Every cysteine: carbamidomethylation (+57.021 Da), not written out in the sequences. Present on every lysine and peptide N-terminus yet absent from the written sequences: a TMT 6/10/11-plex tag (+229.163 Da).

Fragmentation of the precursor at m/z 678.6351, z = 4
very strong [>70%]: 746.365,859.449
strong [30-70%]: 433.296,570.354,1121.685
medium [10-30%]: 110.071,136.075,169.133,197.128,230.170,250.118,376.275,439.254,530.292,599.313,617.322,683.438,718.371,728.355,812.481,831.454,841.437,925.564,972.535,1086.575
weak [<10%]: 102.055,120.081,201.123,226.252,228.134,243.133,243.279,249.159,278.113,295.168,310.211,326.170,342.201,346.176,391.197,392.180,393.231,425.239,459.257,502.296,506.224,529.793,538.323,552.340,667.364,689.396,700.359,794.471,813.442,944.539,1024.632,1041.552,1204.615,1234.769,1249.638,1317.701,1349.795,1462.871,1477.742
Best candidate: YHSELLNYIDLPVLEIHGK, probability 99%
PTMs: only the fixed ones; Chemical formula: C121[13C]8H201N27[15N]2O34; Calculated mass: 2710.5100 Da; Mass error: +0.5 ppm; Bonds covered: 18 of 18; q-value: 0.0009; Protein match: ATP-dependent RNA helicase (NEMVEDRAFT_v1g112850, A7SC22); Organism: Nematostella vectensis; Neutral mass: 2710.511 Da
Peak annotations: y(1) (376.275); y(2) (433.296); y(3) (570.354); y(4) (683.438); y(5) (812.481); y(6) (925.564); y(7) (1024.632); y(8) (1121.685); y(9) (1234.769); y(10) (1349.795); y(11) (1462.871); b(1) (393.231); b(2) (530.292); b(3) (617.322); b(4) (746.365); b(5) (859.449); b(6) (972.535); b(7) (1086.575); b(8) (1249.638); b(10) (1477.742); y(5)-H2O (794.471); y(8)-H2O^2 (552.340); b(3)-H2O (599.313); b(4)-H2O (728.355); b(5)-H2O (841.437); a(2) (502.296); a(4) (718.371); a(5) (831.454); a(6) (944.539); PV-CO internal (169.133); PV internal (197.128); LN internal (228.134); EL internal (243.133); NY-CO internal (250.118); NY internal (278.113); LPV internal (310.211); DLP internal (326.170); IDL internal (342.201); LNY internal (391.197); YID internal (392.180); DLPV internal (425.239); IDLP internal (439.254); NYID internal (506.224); PVLEIH internal (689.396); imm(E) (102.055); imm(H) (110.071); imm(Y) (136.075); cleaved tag (230.170)

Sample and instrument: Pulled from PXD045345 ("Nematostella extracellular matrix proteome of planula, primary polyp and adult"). Sample source (organism): Nematostella vectensis. Protease used: trypsin. Spectrometer: Q Exactive.